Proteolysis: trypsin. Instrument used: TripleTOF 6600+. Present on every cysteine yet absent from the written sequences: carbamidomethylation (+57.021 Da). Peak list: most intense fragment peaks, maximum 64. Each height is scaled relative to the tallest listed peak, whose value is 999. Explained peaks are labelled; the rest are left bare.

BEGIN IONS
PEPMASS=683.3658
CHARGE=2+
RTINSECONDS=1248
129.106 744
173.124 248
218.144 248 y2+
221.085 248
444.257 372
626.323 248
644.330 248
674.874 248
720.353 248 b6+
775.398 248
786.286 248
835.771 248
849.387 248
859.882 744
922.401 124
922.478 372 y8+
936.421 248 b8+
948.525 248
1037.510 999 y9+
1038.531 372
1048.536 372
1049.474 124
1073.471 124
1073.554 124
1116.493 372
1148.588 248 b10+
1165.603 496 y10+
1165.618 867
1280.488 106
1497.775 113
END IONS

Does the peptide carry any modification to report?
Negative.

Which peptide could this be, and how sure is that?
{"SIKDFETDLVAK": "99%"}

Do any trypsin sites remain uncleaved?
1, located after K3.

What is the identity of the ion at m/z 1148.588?
The ion at m/z 1148.588 is b10+, corresponding to the first 10 residues (SIKDFETDLV), charge 1+.

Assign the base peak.
It is y9+ at m/z 1037.510: the last 9 residues (DFETDLVAK), charge 1+.

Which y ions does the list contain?
y2, y8, y9 and y10.